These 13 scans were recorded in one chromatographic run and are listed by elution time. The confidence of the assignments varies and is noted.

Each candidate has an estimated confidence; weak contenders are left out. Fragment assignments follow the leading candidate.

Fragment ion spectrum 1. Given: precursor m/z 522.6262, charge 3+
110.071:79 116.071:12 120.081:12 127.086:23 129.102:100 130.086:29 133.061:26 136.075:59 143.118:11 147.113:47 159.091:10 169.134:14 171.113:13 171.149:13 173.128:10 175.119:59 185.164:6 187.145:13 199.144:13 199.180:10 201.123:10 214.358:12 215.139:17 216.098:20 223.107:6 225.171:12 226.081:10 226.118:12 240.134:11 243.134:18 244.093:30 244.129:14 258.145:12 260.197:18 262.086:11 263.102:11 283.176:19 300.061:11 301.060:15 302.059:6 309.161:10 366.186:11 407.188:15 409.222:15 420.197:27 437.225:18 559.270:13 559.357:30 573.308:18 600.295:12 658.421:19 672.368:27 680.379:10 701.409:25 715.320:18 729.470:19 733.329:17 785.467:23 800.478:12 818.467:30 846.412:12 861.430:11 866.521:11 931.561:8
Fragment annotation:
| m/z | ion |
|---|---|
| 147.113 | y1+ |
| 260.197 | y2+ |
| 818.467 | y7+ |
| 931.561 | y8+ |
| 366.186 | b3+ |
| 437.225 | b4+ |
| 129.102 | y1-H2O+ |
| 130.086 | y1-NH3+ |
| 420.197 | b4-NH3+ |
| 309.161 | b6-H2O++ |
| 409.222 | b8-H2O++ |
| 110.071 | imm H |
Interpretation: HGK[+43.0058]APTISEDKVLK 30%; [+43.0058]-HGKAPTISEDKVLK 10%

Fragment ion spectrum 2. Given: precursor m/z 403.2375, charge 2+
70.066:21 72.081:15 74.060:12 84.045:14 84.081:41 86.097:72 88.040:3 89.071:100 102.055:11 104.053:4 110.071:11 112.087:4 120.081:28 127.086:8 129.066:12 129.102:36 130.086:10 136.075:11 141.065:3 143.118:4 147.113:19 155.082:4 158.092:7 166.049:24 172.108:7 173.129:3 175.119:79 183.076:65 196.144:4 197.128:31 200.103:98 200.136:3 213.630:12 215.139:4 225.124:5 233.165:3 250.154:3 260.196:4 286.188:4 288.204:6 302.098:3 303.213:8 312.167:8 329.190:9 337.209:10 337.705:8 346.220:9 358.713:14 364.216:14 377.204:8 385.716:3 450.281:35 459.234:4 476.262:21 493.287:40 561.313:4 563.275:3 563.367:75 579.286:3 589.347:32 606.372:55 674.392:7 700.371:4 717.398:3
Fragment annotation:
| m/z | ion |
|---|---|
| 175.119 | y1+ |
| 346.220 | y2+ |
| 493.287 | y3+ |
| 606.372 | y4+ |
| 200.103 | b3+ |
| 158.092 | y1-NH3+ |
| 329.190 | y2-NH3+ |
| 476.262 | y3-NH3+ |
| 589.347 | y4-NH3+ |
| 717.398 | y6-NH3+ |
| 172.108 | a3+ |
| 86.097 | imm L/I |
| 112.087 | imm R-NH3 |
| 120.081 | imm F |
Interpretation: AAGIFK[+43.0058]R 80%; AGAIFK[+43.0058]R 5%

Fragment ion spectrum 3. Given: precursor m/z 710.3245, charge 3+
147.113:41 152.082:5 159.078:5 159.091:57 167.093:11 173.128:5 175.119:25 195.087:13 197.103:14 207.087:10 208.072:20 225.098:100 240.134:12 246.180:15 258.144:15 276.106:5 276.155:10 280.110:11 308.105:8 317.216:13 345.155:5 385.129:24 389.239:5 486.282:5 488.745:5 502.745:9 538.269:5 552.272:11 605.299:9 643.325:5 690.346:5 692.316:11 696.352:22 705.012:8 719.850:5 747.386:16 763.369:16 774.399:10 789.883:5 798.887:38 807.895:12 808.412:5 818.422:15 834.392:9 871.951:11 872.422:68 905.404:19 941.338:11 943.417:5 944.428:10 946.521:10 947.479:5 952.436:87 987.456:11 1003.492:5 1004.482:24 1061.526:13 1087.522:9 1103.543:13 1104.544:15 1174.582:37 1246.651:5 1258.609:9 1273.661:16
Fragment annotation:
| m/z | ion |
|---|---|
| 175.119 | y1+ |
| 1004.482 | y8+ |
| 502.745 | y8++ |
| 1103.543 | y9+ |
| 552.272 | y9++ |
| 719.850 | y12++ |
| 763.369 | y13++ |
| 798.887 | y14++ |
| 872.422 | y15++ |
| 952.436 | y16++ |
| 225.098 | b2+ |
| 385.129 | b3+ |
| 987.456 | y8-NH3+ |
| 1258.609 | y11-NH3+ |
| 789.883 | y14-H2O++ |
| 943.417 | y16-H2O++ |
| 207.087 | b2-H2O+ |
| 197.103 | a2+ |
| 159.078 | int. AS |
| 280.110 | int. C[+57.0215]F-CO |
| 308.105 | int. C[+57.0215]F |
| 1104.544 | y9+ 13C |
Interpretation: SHC[+57.0215]FASYATVEEAENTRR selected as M+1 90%
Mods: carbamidomethylation on C3
Elemental formula: C88H134N28O32S
Calculated mass: 2126.9440 Da
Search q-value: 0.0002
Order taken from the database: S1-H2, Y7-T9, E11-R17

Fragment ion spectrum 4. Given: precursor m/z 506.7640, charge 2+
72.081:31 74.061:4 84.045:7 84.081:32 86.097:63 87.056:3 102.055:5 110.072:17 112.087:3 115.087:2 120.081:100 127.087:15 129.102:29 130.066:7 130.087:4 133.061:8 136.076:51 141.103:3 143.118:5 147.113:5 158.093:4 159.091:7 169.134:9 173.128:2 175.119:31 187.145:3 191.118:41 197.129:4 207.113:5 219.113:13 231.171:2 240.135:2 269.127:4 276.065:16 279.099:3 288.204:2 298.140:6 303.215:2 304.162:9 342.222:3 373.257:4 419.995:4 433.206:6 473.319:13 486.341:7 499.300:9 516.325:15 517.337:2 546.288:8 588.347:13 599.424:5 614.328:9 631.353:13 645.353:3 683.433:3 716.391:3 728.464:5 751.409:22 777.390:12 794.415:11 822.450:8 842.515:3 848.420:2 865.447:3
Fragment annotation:
| m/z | ion |
|---|---|
| 175.119 | y1+ |
| 516.325 | y4+ |
| 631.353 | y5+ |
| 794.415 | y6+ |
| 865.447 | y7+ |
| 219.113 | b2+ |
| 158.093 | y1-NH3+ |
| 499.300 | y4-NH3+ |
| 614.328 | y5-NH3+ |
| 777.390 | y6-NH3+ |
| 848.420 | y7-NH3+ |
| 191.118 | a2+ |
| 279.099 | int. YD |
| 86.097 | imm L/I |
| 112.087 | imm R-NH3 |
| 120.081 | imm F |
| 136.076 | imm Y |
Interpretation: FAYDGLK[+43.0058]R 65%

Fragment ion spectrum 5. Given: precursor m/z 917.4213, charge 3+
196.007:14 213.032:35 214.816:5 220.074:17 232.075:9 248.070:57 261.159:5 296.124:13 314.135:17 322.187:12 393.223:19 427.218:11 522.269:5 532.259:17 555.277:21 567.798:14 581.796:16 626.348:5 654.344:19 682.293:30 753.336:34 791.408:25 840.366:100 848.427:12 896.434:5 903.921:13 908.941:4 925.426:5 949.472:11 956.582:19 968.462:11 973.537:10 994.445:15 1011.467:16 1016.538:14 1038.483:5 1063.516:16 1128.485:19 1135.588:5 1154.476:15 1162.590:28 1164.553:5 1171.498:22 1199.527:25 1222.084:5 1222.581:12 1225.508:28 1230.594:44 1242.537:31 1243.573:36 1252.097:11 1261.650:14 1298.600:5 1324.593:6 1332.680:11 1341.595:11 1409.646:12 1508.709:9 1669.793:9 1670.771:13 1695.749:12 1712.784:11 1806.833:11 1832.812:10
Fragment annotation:
| m/z | ion |
|---|---|
| 322.187 | y2+ |
| 393.223 | y3+ |
| 522.269 | y4+ |
| 682.293 | y5+ |
| 753.336 | y6+ |
| 840.366 | y7+ |
| 1011.467 | y8+ |
| 1171.498 | y9+ |
| 1242.537 | y10+ |
| 1341.595 | y11+ |
| 1712.784 | y16+ |
| 925.426 | y17++ |
| 1252.097 | y23++ |
| 248.070 | b2+ |
| 1409.646 | b14+ |
| 1508.709 | b15+ |
| 994.445 | y8-NH3+ |
| 1154.476 | y9-NH3+ |
| 1225.508 | y10-NH3+ |
| 1324.593 | y11-NH3+ |
| 1695.749 | y16-NH3+ |
| 1832.812 | y17-NH3+ |
| 1243.573 | y23-NH3++ |
| 220.074 | a2+ |
| 232.075 | int. AC[+57.0215] |
| 296.124 | int. PSE-H2O |
| 314.135 | int. PSE |
| 427.218 | int. PSEL |
| 555.277 | int. PSELQ |
| 654.344 | int. PSELQV |
Interpretation: SC[+57.0215]PSELQVHGTGGVVAC[+57.0215]K[+43.0058]SAC[+57.0215]EAFR 90%
Mods: carbamidomethylation on C2, carbamidomethylation on C17, carbamylation on K18 and carbamidomethylation on C21
Elemental formula: C112H180N36O39S3
Calculated mass: 2749.2371 Da
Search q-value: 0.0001
Species: Dreissena polymorpha
Order taken from the database: S1-C2, P3-V8, G10-V14, F24-R25

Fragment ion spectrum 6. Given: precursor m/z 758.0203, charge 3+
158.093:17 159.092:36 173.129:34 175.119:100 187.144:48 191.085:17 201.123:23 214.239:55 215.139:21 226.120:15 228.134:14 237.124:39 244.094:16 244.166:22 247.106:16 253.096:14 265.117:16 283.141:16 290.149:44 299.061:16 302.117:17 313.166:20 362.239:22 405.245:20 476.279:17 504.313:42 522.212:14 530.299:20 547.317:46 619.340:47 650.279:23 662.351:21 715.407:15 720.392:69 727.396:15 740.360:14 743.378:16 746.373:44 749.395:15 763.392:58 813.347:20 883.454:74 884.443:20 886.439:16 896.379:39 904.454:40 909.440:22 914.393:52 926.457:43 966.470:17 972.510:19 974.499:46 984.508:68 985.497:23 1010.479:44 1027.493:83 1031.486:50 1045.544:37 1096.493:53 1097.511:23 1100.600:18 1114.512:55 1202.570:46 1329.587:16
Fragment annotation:
| m/z | ion |
|---|---|
| 405.245 | y3+ |
| 476.279 | y4+ |
| 547.317 | y5+ |
| 662.351 | y6+ |
| 763.392 | y7+ |
| 926.457 | y8+ |
| 522.212 | b4+ |
| 650.279 | b5+ |
| 813.347 | b6+ |
| 914.393 | b7+ |
| 1027.493 | b8+ |
| 1114.512 | b9+ |
| 530.299 | y5-NH3+ |
| 746.373 | y7-NH3+ |
| 909.440 | y8-NH3+ |
| 1010.479 | y9-NH3+ |
| 253.096 | b4-NH3++ |
| 896.379 | b7-H2O+ |
| 1096.493 | b9-H2O+ |
| 1329.587 | b11-NH3+ |
Interpretation: KYDDQYTLSMTYTDAASK[+43.0058]K 70%; KYDDQYTLSMTYTDAASKK[+43.0058] 20%
Species: Dreissena polymorpha

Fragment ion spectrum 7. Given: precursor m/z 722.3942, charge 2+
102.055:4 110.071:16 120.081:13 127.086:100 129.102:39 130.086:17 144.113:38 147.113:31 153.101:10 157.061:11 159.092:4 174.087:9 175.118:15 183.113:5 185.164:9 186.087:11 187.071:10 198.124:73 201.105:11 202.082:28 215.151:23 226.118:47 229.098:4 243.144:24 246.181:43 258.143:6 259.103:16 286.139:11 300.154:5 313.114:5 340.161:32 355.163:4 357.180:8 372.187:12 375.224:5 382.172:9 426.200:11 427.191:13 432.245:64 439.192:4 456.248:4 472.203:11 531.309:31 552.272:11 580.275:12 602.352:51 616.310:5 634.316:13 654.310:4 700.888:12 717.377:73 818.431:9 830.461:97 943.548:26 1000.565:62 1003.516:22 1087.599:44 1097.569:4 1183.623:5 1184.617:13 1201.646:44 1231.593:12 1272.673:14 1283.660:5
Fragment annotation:
| m/z | ion |
|---|---|
| 147.113 | y1+ |
| 246.181 | y2+ |
| 375.224 | y3+ |
| 432.245 | y4+ |
| 531.309 | y5+ |
| 602.352 | y6+ |
| 717.377 | y7+ |
| 830.461 | y8+ |
| 943.548 | y9+ |
| 1000.565 | y10+ |
| 1087.599 | y11+ |
| 1201.646 | y12+ |
| 1272.673 | y13+ |
| 243.144 | b2+ |
| 129.102 | y1-H2O+ |
| 130.086 | y1-NH3+ |
| 1183.623 | y12-H2O+ |
| 1184.617 | y12-NH3+ |
| 226.118 | b2-NH3+ |
| 340.161 | b3-NH3+ |
| 427.191 | b4-NH3+ |
| 144.113 | a1+ |
| 215.151 | a2+ |
| 174.087 | int. NS-CO |
| 186.087 | int. AN |
| 187.071 | int. DA |
| 202.082 | int. NS |
| 258.143 | int. SGL |
| 259.103 | int. NSG |
| 286.139 | int. DAV |
| 300.154 | int. IDA |
| 372.187 | int. NSGL |
| 102.055 | imm E |
Interpretation: K[+43.0058]ANSGLIDAVGEVK 85%
Mods: carbamylation on K1
Elemental formula: C61H106N18O22
Calculated mass: 1442.7729 Da
Species: Dreissena polymorpha
Order taken from the database: none

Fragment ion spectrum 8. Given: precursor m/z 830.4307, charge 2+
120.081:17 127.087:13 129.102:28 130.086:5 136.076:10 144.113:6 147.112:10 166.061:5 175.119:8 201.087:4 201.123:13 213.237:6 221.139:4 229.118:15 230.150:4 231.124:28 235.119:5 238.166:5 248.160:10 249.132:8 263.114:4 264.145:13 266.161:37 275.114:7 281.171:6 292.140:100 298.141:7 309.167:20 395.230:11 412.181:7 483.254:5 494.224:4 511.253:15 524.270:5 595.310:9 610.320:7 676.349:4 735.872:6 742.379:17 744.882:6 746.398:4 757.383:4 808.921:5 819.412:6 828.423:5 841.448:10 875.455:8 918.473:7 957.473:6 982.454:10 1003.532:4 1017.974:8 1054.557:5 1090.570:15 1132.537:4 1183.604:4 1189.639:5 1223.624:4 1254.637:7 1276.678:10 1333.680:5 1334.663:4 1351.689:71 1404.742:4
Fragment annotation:
| m/z | ion |
|---|---|
| 147.112 | y1+ |
| 248.160 | y2+ |
| 395.230 | y3+ |
| 524.270 | y4+ |
| 595.310 | y5+ |
| 742.379 | y6+ |
| 841.448 | y7+ |
| 1054.557 | y9+ |
| 1183.604 | y10+ |
| 1254.637 | y11+ |
| 1351.689 | y12+ |
| 676.349 | y12++ |
| 744.882 | y13++ |
| 309.167 | b2+ |
| 819.412 | b7+ |
| 918.473 | b8+ |
| 757.383 | b13++ |
| 129.102 | y1-H2O+ |
| 130.086 | y1-NH3+ |
| 230.150 | y2-H2O+ |
| 1333.680 | y12-H2O+ |
| 1334.663 | y12-NH3+ |
| 735.872 | y13-H2O++ |
| 292.140 | b2-NH3+ |
| 144.113 | a1+ |
| 281.171 | a2+ |
| 201.087 | int. AE |
| 235.119 | int. HP |
| 298.141 | int. PAE |
| 412.181 | int. PAEN |
| 511.253 | int. PAENV |
| 610.320 | int. PAENVV |
| 120.081 | imm F |
Interpretation: K[+43.0058]HPAENVVFAEFTK 90%
Mods: carbamylation on K1
Elemental formula: C76H114N20O22
Calculated mass: 1658.8417 Da
Species: Dreissena polymorpha
Order taken from the database: N6-V7

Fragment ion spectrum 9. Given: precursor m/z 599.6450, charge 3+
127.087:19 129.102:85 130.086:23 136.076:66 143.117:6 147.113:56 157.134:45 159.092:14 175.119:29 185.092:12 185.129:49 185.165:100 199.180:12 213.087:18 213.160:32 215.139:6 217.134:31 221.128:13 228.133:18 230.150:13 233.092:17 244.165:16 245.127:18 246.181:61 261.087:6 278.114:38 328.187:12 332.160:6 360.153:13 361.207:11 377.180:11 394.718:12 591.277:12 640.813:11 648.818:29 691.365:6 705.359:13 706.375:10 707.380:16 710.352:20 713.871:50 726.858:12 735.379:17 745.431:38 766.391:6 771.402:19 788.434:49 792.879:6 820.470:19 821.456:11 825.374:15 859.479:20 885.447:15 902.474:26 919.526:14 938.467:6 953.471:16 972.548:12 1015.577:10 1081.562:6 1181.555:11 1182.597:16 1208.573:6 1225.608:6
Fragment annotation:
| m/z | ion |
|---|---|
| 147.113 | y1+ |
| 246.181 | y2+ |
| 361.207 | y3+ |
| 710.352 | y5+ |
| 825.374 | y6+ |
| 953.471 | y7+ |
| 1225.608 | y9+ |
| 735.379 | y11++ |
| 792.879 | y12++ |
| 213.160 | b2+ |
| 328.187 | b3+ |
| 972.548 | b8+ |
| 129.102 | y1-H2O+ |
| 130.086 | y1-NH3+ |
| 1208.573 | y9-NH3+ |
| 726.858 | y11-NH3++ |
| 185.165 | a2+ |
| 360.153 | int. DPF |
| 136.076 | imm Y |
| 159.092 | imm W |
Interpretation: IVDPFTK[+43.0058]KDWYDVK 45%

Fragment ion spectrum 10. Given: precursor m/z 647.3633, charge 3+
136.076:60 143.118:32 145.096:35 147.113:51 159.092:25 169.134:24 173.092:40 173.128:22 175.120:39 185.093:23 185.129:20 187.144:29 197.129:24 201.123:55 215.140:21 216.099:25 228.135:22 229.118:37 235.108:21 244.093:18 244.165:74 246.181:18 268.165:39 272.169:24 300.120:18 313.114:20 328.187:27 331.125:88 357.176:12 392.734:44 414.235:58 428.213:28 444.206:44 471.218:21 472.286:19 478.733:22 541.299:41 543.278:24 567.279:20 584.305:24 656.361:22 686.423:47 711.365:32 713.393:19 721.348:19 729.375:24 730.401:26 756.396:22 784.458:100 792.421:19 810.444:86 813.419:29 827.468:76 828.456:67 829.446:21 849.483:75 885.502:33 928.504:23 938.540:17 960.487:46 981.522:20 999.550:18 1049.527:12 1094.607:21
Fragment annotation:
| m/z | ion |
|---|---|
| 147.113 | y1+ |
| 244.165 | y2+ |
| 730.401 | y6+ |
| 827.468 | y7+ |
| 414.235 | y7++ |
| 928.504 | y8+ |
| 999.550 | y9+ |
| 173.092 | b2+ |
| 729.375 | b7+ |
| 828.456 | b8+ |
| 792.421 | b15++ |
| 713.393 | y6-NH3+ |
| 981.522 | y9-H2O+ |
| 1094.607 | y10-H2O+ |
| 268.165 | b3-H2O+ |
| 711.365 | b7-H2O+ |
| 810.444 | b8-H2O+ |
| 145.096 | a2+ |
| 300.120 | int. PSD |
| 313.114 | int. SQD-H2O |
| 328.187 | int. DLV |
| 331.125 | int. SQD |
| 357.176 | int. QDL |
| 444.206 | int. ISQD |
| 471.218 | int. PSDK[+43.0058] |
| 584.305 | int. PSDK[+43.0058]L |
Interpretation: ATISQDLVLATPSDK[+43.0058]LPK 90%
Mods: carbamylation on K15
Elemental formula: C85H146N22O29
Calculated mass: 1939.0626 Da
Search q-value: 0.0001
Species: Dreissena polymorpha
Order taken from the database: A1-T2, I3-L7, S13-K15

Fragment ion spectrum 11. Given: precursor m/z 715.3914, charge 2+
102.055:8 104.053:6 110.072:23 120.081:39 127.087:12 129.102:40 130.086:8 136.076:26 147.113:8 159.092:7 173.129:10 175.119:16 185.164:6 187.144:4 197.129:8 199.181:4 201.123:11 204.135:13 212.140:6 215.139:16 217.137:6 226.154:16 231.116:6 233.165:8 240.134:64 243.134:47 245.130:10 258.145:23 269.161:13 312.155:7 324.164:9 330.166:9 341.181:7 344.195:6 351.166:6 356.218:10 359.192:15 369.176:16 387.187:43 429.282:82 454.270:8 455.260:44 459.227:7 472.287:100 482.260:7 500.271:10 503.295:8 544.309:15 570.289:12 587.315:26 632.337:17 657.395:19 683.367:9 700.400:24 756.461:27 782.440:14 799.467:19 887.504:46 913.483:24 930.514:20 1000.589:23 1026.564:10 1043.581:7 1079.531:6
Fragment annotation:
| m/z | ion |
|---|---|
| 147.113 | y1+ |
| 204.135 | y2+ |
| 472.287 | y4+ |
| 587.315 | y5+ |
| 700.400 | y6+ |
| 799.467 | y7+ |
| 930.514 | y8+ |
| 258.145 | b3+ |
| 387.187 | b4+ |
| 500.271 | b5+ |
| 129.102 | y1-H2O+ |
| 130.086 | y1-NH3+ |
| 455.260 | y4-NH3+ |
| 570.289 | y5-NH3+ |
| 683.367 | y6-NH3+ |
| 782.440 | y7-NH3+ |
| 913.483 | y8-NH3+ |
| 1026.564 | y9-NH3+ |
| 240.134 | b3-H2O+ |
| 369.176 | b4-H2O+ |
| 482.260 | b5-H2O+ |
| 359.192 | a4+ |
| 173.129 | int. SL-CO |
| 201.123 | int. SL |
| 215.139 | int. LE-CO |
| 217.137 | int. IM-CO |
| 231.116 | int. MV |
| 243.134 | int. LE |
| 245.130 | int. IM |
| 269.161 | int. PK[+43.0058] |
| 312.155 | int. SLE-H2O |
| 330.166 | int. SLE |
| 356.218 | int. LEI |
| 459.227 | int. MVLD |
| 102.055 | imm E |
| 104.053 | imm M |
Interpretation: GSLEIMVLDPK[+43.0058]GK 90%
Mods: carbamylation on K11
Elemental formula: C62H108N16O20S
Calculated mass: 1428.7647 Da
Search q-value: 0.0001
Species: Dreissena polymorpha
Order taken from the database: G1-L3, P10-K11

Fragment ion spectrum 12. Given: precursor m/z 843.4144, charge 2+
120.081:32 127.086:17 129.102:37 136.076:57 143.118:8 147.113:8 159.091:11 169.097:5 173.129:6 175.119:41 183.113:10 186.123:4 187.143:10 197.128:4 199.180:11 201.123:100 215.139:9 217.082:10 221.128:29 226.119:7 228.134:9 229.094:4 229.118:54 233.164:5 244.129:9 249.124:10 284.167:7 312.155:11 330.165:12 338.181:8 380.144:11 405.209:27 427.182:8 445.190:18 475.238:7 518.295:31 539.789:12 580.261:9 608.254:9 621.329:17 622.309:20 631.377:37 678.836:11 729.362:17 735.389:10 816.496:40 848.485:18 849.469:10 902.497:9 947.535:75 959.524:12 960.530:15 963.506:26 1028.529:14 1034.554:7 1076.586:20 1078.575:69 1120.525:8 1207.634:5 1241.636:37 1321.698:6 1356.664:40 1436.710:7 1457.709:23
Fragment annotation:
| m/z | ion |
|---|---|
| 175.119 | y1+ |
| 405.209 | y3+ |
| 518.295 | y4+ |
| 631.377 | y5+ |
| 816.496 | y6+ |
| 947.535 | y7+ |
| 1078.575 | y8+ |
| 539.789 | y8++ |
| 1241.636 | y9+ |
| 621.329 | y9++ |
| 1356.664 | y10+ |
| 678.836 | y10++ |
| 1457.709 | y11+ |
| 729.362 | y11++ |
| 229.118 | b2+ |
| 330.165 | b3+ |
| 445.190 | b4+ |
| 608.254 | b5+ |
| 312.155 | b3-H2O+ |
| 427.182 | b4-H2O+ |
| 201.123 | a2+ |
| 580.261 | a5+ |
| 187.143 | int. LT-CO |
| 197.128 | int. LT-H2O |
| 215.139 | int. LT |
| 217.082 | int. TD |
| 380.144 | int. TDY |
| 136.076 | imm Y |
Interpretation: DLTDYMMK[+57.0215]ILTER 75%

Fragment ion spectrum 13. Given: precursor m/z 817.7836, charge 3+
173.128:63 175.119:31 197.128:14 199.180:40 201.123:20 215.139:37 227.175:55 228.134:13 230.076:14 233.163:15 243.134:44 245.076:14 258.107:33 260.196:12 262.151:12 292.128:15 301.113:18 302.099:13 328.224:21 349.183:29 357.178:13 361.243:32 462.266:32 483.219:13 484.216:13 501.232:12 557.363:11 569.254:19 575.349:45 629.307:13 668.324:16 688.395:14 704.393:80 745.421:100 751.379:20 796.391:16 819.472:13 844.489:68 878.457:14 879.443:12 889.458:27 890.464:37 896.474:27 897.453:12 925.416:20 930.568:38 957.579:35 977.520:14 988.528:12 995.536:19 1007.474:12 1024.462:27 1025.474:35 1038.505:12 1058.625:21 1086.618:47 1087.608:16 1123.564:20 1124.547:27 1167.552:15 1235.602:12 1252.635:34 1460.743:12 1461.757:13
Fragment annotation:
| m/z | ion |
|---|---|
| 260.196 | y2+ |
| 361.243 | y3+ |
| 688.395 | y6+ |
| 745.421 | y7+ |
| 844.489 | y8+ |
| 957.579 | y9+ |
| 1086.618 | y10+ |
| 227.175 | b2+ |
| 328.224 | b3+ |
| 896.474 | b8+ |
| 995.536 | b9+ |
| 1252.635 | b11+ |
| 878.457 | b8-H2O+ |
| 879.443 | b8-NH3+ |
| 977.520 | b9-H2O+ |
| 1235.602 | b11-NH3+ |
| 199.180 | a2+ |
| 357.178 | int. VQE |
| 569.254 | int. PEN[+0.9840]NI |
| 668.324 | int. PEN[+0.9840]NIV |
Interpretation: LLTPEN[+0.9840]NIVQEIEIVGNNVTLK 65%; LLTPENN[+0.9840]IVQEIEIVGNNVTLK 30%
Species: Dreissena polymorpha

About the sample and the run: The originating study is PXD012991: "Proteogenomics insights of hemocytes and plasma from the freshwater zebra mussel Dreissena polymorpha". Sample origin: Dreissena polymorpha. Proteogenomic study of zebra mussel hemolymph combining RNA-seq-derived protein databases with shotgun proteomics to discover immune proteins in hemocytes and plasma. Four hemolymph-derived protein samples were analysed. Proteolysis was carried out with trypsin. The instrument used was Q Exactive.